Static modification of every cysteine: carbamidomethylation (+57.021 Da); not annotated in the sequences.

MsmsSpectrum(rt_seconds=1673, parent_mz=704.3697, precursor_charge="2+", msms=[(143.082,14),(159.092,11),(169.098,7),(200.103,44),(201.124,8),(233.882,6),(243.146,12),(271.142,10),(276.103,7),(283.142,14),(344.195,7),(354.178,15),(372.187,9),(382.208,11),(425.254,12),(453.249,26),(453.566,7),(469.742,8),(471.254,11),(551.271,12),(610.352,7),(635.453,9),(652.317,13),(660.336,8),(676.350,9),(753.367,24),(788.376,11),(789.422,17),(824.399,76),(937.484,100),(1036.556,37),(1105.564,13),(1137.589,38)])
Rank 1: AAGATVIATTSSTEK (0.99)
Modifications: none
Molecular formula: C58H102N16O24
Theoretical neutral mass: 1406.7253 Da
Precursor mass error: -0.3 ppm
Bond coverage: 9 of 14
Protein match: DNA, SC023 (AO090023000745, Q2UGR4)
Location: 188-202
Taxon: Aspergillus oryzae
Order not fixed by the main ion series: S11-K15
Assignments: y5 551.271 | y6 652.317 | y7 753.367 | y8 824.399 | y9 937.484 | y10 1036.556 | y11 1137.589 | b2 143.082 | b3 200.103 | b4 271.142 | b5 372.187 | b6 471.254 | y14-NH3^2 660.336 | b5-H2O 354.178 | b6-H2O 453.249 | a4 243.146 | a5 344.195 | TV internal 201.124

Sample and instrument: Species listed for the study: Lathyrus oleraceus and Aspergillus oryzae RIB40. Conditions of this sample: material: aqueous extract of colonized pea; time: 7 days; medium: whole yellow pea (solid-state fermentation). The protease used was trypsin. Instrument: Orbitrap Exploris 480.